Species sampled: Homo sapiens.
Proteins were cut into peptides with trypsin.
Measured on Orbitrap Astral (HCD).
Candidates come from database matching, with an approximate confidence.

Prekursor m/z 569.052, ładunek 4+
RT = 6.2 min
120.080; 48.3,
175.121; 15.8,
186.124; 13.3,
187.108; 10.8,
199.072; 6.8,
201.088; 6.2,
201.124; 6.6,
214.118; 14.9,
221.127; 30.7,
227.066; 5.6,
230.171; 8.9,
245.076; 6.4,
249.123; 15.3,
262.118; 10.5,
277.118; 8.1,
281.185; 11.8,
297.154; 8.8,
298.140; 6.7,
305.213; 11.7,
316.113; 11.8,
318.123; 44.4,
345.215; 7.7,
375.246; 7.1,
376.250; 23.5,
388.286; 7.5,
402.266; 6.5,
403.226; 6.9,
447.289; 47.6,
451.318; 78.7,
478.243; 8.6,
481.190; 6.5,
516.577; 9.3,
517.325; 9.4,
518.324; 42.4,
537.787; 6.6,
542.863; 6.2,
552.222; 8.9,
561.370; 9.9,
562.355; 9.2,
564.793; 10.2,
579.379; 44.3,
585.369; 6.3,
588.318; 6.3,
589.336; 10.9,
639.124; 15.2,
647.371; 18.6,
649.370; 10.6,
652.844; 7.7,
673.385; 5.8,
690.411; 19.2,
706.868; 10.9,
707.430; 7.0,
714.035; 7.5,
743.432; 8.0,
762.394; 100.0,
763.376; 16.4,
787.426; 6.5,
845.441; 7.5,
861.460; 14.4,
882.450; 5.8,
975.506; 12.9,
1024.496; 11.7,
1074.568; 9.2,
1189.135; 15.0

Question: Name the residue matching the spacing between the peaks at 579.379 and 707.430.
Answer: A difference of 128.051 is observed; it matches glutamine (Q), residue mass 128.059.

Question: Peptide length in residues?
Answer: It contains 15 residues.

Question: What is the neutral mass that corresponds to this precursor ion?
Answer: The calculation (m/z − 1.00728) × 4 returns 2272.179 Da.

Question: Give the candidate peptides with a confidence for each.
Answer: [TMTpro]-AAAEDVNVTFEDQQK[TMTpro]
Estimated confidence: confident, 99%

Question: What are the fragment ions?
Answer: 120.080: F immonium, 186.124: int VN-CO, 201.088: int AE, 201.124: int VT, 214.118: int VN, 221.127: int TF-CO, 227.066: int ED-H2O, 245.076: int ED, 249.123: int TF, 277.118: int FE, 305.213: tag ion, 316.113: int AED, 376.250: b1, 403.226: y4-NH3++, 447.289: b2, 451.318: y1, 518.324: b3, 561.370: y2-H2O, 562.355: y2-NH3, 564.793: p-NH3++++, 579.379: y2, 647.371: b4, 690.411: y3-NH3, 706.868: y9++, 707.430: y3, 762.394: b5, 861.460: b6, 975.506: b7, 1074.568: b8

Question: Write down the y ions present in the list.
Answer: y1, y2, y3 and y9.

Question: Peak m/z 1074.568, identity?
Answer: Ion: b8. m/z: 1074.568. Corresponds to the first 8 residues (AAAEDVNV), charge 1+.

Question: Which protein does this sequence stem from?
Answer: Prefoldin subunit 4 (PFDN4, Q9NQP4), residues 8 to 22.